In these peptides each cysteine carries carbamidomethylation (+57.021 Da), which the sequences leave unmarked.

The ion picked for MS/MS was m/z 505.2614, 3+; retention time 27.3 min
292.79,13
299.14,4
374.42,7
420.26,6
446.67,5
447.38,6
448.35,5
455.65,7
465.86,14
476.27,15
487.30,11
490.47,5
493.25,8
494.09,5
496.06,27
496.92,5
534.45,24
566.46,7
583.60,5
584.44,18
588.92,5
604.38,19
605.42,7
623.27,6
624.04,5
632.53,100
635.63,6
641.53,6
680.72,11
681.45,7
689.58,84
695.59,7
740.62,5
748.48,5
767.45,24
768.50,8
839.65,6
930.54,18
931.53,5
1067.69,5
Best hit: K[+8.0142]NPVHYYQYQR[+10.0083] (very high)
Modified residues: a heavy SILAC label on K1 and a heavy SILAC label on R11; Elemental formula: C57[13C]12H98N14[15N]6O18; Precursor mass error: +2.0 ppm; Cleavages seen: 7 of 10; Protein match: Peptide methionine sulfoxide reductase MsrA 2 (msrA2, P65445); Location: 150-160; Protein's organism: Staphylococcus aureus; Measured neutral mass: 1512.762 Da; Order not shown by the fragments: P3-V4, Y9-R11
Explained peaks: {"292.79": "b5++", "374.42": "b6++", "447.38": "b4+", "465.86": "y6++", "476.27": "y3+", "534.45": "y7++", "566.46": "b5-H2O+", "584.44": "b5+", "604.38": "y4+", "605.42": "y4+ isotope", "632.53": "y9++", "689.58": "y10++", "767.45": "y5+", "768.50": "y5+ isotope", "930.54": "y6+", "931.53": "y6+ isotope", "1067.69": "y7+"}

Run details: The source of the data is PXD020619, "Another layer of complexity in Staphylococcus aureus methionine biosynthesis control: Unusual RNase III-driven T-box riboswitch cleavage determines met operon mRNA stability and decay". The sample comes from Staphylococcus aureus subsp. aureus str. Newman. Digested with trypsin. Precursors were fragmented using CID. Fragment masses are of low resolution, good to about 0.5 m/z.